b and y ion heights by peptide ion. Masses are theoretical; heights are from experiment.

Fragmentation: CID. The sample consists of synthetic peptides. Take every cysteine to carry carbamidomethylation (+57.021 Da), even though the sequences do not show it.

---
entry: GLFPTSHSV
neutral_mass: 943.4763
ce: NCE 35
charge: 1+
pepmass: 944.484
data:
- [318.181, 14, "b3"]
- [342.177, 91, "y3"]
- [415.234, 7, "b4"]
- [429.209, 75, "y4"]
- [516.282, 5, "b5"]
- [530.257, 23, "y5"]
- [603.314, 34, "b6"]
- [627.310, 999, "y6"]
- [740.373, 497, "b7"]
- [774.378, 374, "y7"]
- [827.405, 486, "b8"]
- [887.462, 7, "y8"]

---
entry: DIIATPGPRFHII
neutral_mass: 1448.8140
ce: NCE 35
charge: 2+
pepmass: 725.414
data:
- [229.118, 45, "b2"]
- [245.186, 13, "y2"]
- [342.202, 90, "b3"]
- [382.245, 13, "y3"]
- [391.737, 1, "y6^2"]
- [413.239, 86, "b4"]
- [420.248, 5, "y7^2"]
- [461.261, 2, "b9^2"]
- [468.774, 100, "y8^2"]
- [514.287, 107, "b5"]
- [519.298, 71, "y9^2"]
- [529.313, 6, "y4"]
- [534.795, 1, "b10^2"]
- [554.817, 71, "y10^2"]
- [603.325, 400, "b11^2"]
- [611.340, 112, "b6"]
- [611.359, 112, "y11^2"]
- [659.867, 498, "b12^2"]
- [667.901, 79, "y12^2"]
- [685.414, 4, "y5"]
- [765.414, 5, "b8"]
- [782.467, 35, "y6"]
- [839.489, 47, "y7"]
- [921.515, 18, "b9"]
- [936.541, 999, "y8"]
- [1037.589, 187, "y9"]
- [1068.584, 33, "b10"]
- [1108.626, 119, "y10"]
- [1205.643, 61, "b11"]
- [1221.710, 15, "y11"]
- [1318.727, 1, "b12"]

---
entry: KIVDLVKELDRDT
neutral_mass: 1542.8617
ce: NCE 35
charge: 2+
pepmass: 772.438
data:
- [235.092, 2, "y2"]
- [242.186, 9, "b2"]
- [341.255, 50, "b3"]
- [374.677, 1, "y6^2"]
- [391.194, 244, "y3"]
- [456.282, 138, "b4"]
- [463.289, 1, "b8^2"]
- [488.259, 11, "y8^2"]
- [506.221, 91, "y4"]
- [519.832, 3, "b9^2"]
- [544.801, 32, "y9^2"]
- [569.366, 89, "b5"]
- [577.345, 1, "b10^2"]
- [602.314, 34, "y10^2"]
- [619.305, 176, "y5"]
- [651.849, 280, "y11^2"]
- [655.396, 215, "b11^2"]
- [668.434, 250, "b6"]
- [708.391, 264, "y12^2"]
- [712.909, 999, "b12^2"]
- [748.347, 386, "y6"]
- [796.529, 83, "b7"]
- [876.442, 516, "y7"]
- [925.572, 76, "b8"]
- [975.511, 318, "y8"]
- [1038.656, 80, "b9"]
- [1088.595, 363, "y9"]
- [1153.683, 294, "b10"]
- [1203.622, 199, "y10"]
- [1302.690, 159, "y11"]
- [1415.774, 28, "y12"]
- [1424.811, 1, "b12"]

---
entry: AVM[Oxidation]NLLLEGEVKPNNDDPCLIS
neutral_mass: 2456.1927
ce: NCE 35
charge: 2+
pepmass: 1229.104
data:
- [432.191, 4, "b4"]
- [492.249, 1, "y4"]
- [545.275, 26, "b5"]
- [589.301, 136, "y5"]
- [657.360, 4, "b12^2"]
- [658.359, 65, "b6"]
- [686.332, 7, "y12^2"]
- [704.328, 18, "y6"]
- [750.854, 2, "y13^2"]
- [771.443, 84, "b7"]
- [819.355, 14, "y7"]
- [877.443, 7, "b16^2"]
- [900.428, 211, "y16^2"]
- [900.486, 211, "b8"]
- [933.398, 18, "y8"]
- [956.970, 3, "y17^2"]
- [957.507, 89, "b9"]
- [983.483, 27, "b18^2"]
- [1013.512, 9, "y18^2"]
- [1047.441, 29, "y9"]
- [1063.498, 90, "b19^2"]
- [1070.533, 37, "y19^2"]
- [1086.550, 364, "b10"]
- [1144.051, 59, "y20^2"]
- [1144.494, 985, "y10"]
- [1185.618, 999, "b11"]
- [1193.585, 17, "y21^2"]
- [1272.589, 524, "y11"]
- [1313.713, 228, "b12"]
- [1371.657, 144, "y12"]
- [1500.700, 48, "y13"]
- [1524.809, 46, "b14"]
- [1557.721, 269, "y14"]
- [1638.852, 36, "b15"]
- [1686.764, 94, "y15"]
- [1753.879, 62, "b16"]
- [1799.848, 80, "y16"]
- [1868.906, 328, "b17"]
- [1912.932, 34, "y17"]
- [1965.959, 9, "b18"]

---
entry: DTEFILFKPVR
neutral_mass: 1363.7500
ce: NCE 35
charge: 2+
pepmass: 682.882
data:
- [217.082, 34, "b2"]
- [274.187, 8, "y2"]
- [323.705, 8, "y5^2"]
- [346.124, 131, "b3"]
- [371.240, 378, "y3"]
- [380.247, 45, "y6^2"]
- [436.789, 80, "y7^2"]
- [493.193, 292, "b4"]
- [497.766, 2, "b8^2"]
- [499.335, 434, "y4"]
- [510.324, 363, "y8^2"]
- [546.292, 4, "b9^2"]
- [574.845, 194, "y9^2"]
- [595.826, 3, "b10^2"]
- [606.277, 211, "b5"]
- [625.369, 441, "y10^2"]
- [646.404, 796, "y5"]
- [719.361, 137, "b6"]
- [759.488, 999, "y6"]
- [866.429, 97, "b7"]
- [872.572, 412, "y7"]
- [994.524, 5, "b8"]
- [1019.640, 148, "y8"]
- [1091.577, 4, "b9"]
- [1148.683, 40, "y9"]
- [1190.646, 33, "b10"]
- [1249.730, 1, "y10"]

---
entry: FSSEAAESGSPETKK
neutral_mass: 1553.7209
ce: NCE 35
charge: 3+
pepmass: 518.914
data:
- [147.113, 1, "y1"]
- [235.108, 93, "b2"]
- [253.153, 2, "y4^2"]
- [275.208, 4, "y2"]
- [301.679, 9, "y5^2"]
- [322.140, 1, "b3"]
- [345.195, 8, "y6^2"]
- [373.706, 8, "y7^2"]
- [376.255, 8, "y3"]
- [417.222, 29, "y8^2"]
- [451.182, 19, "b4"]
- [481.743, 20, "y9^2"]
- [505.298, 15, "y4"]
- [517.262, 1, "y10^2"]
- [522.219, 2, "b5"]
- [552.780, 158, "y11^2"]
- [593.257, 7, "b6"]
- [602.351, 21, "y5"]
- [617.302, 85, "y12^2"]
- [660.818, 999, "y13^2"]
- [689.383, 8, "y6"]
- [704.334, 485, "y14^2"]
- [704.815, 485, "b14^2"]
- [722.299, 8, "b7"]
- [746.404, 14, "y7"]
- [809.331, 2, "b8"]
- [833.436, 15, "y8"]
- [866.353, 5, "b9"]
- [953.385, 2, "b10"]
- [962.479, 2, "y9"]
- [1033.516, 1, "y10"]
- [1179.480, 1, "b12"]
- [1280.528, 1, "b13"]

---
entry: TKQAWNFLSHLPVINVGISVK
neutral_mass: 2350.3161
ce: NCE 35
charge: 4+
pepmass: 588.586
data:
- [179.608, 1, "b3^2"]
- [215.126, 9, "b4^2"]
- [223.652, 6, "y4^2"]
- [230.150, 12, "b2"]
- [246.181, 5, "y2"]
- [301.697, 25, "y6^2"]
- [308.166, 10, "b5^2"]
- [333.213, 85, "y3"]
- [358.208, 8, "b3"]
- [358.719, 102, "y7^2"]
- [365.188, 19, "b6^2"]
- [405.209, 5, "b10^3"]
- [415.261, 58, "y8^2"]
- [425.931, 17, "y12^3"]
- [429.246, 13, "b4"]
- [438.722, 31, "b7^2"]
- [446.297, 77, "y4"]
- [454.942, 11, "y13^3"]
- [475.254, 64, "b12^3"]
- [492.636, 9, "y14^3"]
- [495.264, 26, "b8^2"]
- [503.319, 701, "y5"]
- [508.277, 31, "b13^3"]
- [513.321, 29, "y10^2"]
- [538.780, 15, "b9^2"]
- [541.659, 16, "y15^3"]
- [545.972, 36, "b14^3"]
- [569.863, 158, "y11^2"]
- [579.673, 191, "y16^3"]
- [583.986, 2, "b15^3"]
- [602.387, 174, "y6"]
- [607.309, 37, "b10^2"]
- [615.325, 23, "b5"]
- [636.016, 72, "b17^3"]
- [638.393, 18, "y12^2"]
- [641.700, 12, "y17^3"]
- [663.851, 125, "b11^2"]
- [665.379, 20, "y18^3"]
- [673.711, 36, "b18^3"]
- [681.909, 36, "y13^2"]
- [702.721, 31, "b19^3"]
- [708.065, 28, "y19^3"]
- [712.378, 44, "b12^2"]
- [716.430, 248, "y7"]
- [729.368, 11, "b6"]
- [735.744, 13, "b20^3"]
- [738.451, 80, "y14^2"]
- [750.763, 22, "y20^3"]
- [761.912, 999, "b13^2"]
- [811.985, 23, "y15^2"]
- [818.454, 418, "b14^2"]
- [829.514, 21, "y8"]
- [875.475, 780, "b15^2"]
- [876.436, 341, "b7"]
- [925.010, 4, "b16^2"]
- [928.583, 4, "y9"]
- [989.520, 2, "b8"]
- [997.565, 3, "y18^2"]
- [1010.062, 3, "b18^2"]
- [1025.635, 4, "y10"]
- [1053.578, 1, "b19^2"]
- [1061.594, 1, "y19^2"]
- [1076.552, 1, "b9"]
- [1125.641, 1, "y20^2"]
- [1138.719, 1, "y11"]
- [1275.778, 1, "y12"]
- [1326.695, 1, "b11"]
- [1622.963, 1, "y15"]

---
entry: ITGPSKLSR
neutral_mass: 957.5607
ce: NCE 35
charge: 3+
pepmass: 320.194
data:
- [175.119, 3, "y1"]
- [188.121, 19, "y3^2"]
- [215.139, 147, "b2"]
- [252.169, 3, "y4^2"]
- [262.151, 11, "y2"]
- [272.160, 2, "b3"]
- [292.674, 5, "b6^2"]
- [295.685, 5, "y5^2"]
- [344.211, 24, "y6^2"]
- [349.216, 1, "b7^2"]
- [369.213, 1, "b4"]
- [372.722, 999, "y7^2"]
- [375.235, 17, "y3"]
- [392.732, 1, "b8^2"]
- [423.246, 955, "y8^2"]
- [456.245, 2, "b5"]
- [503.330, 2, "y4"]
- [584.340, 3, "b6"]
- [590.362, 2, "y5"]
- [687.415, 1, "y6"]
- [744.436, 1, "y7"]

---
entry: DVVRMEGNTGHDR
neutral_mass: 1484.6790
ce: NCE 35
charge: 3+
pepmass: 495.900
data:
- [175.119, 74, "y1"]
- [214.106, 46, "y3^2"]
- [215.103, 83, "b2"]
- [242.617, 26, "y4^2"]
- [290.146, 57, "y2"]
- [293.141, 64, "y5^2"]
- [301.160, 11, "b5^2"]
- [314.171, 16, "b3"]
- [350.162, 22, "y6^2"]
- [365.681, 18, "b6^2"]
- [378.673, 57, "y7^2"]
- [394.192, 33, "b7^2"]
- [427.205, 109, "y3"]
- [443.194, 34, "y8^2"]
- [451.213, 33, "b8^2"]
- [470.272, 83, "b4"]
- [484.226, 999, "y4"]
- [508.714, 16, "y9^2"]
- [530.248, 26, "b10^2"]
- [585.274, 111, "y5"]
- [586.765, 87, "y10^2"]
- [598.777, 44, "b11^2"]
- [601.313, 34, "b5"]
- [636.299, 480, "y11^2"]
- [656.291, 77, "b12^2"]
- [685.833, 16, "y12^2"]
- [699.317, 20, "y6"]
- [730.355, 107, "b6"]
- [756.338, 28, "y7"]
- [787.377, 57, "b7"]
- [885.381, 8, "y8"]
- [901.420, 61, "b8"]
- [1002.467, 11, "b9"]
- [1016.421, 2, "y9"]
- [1059.489, 6, "b10"]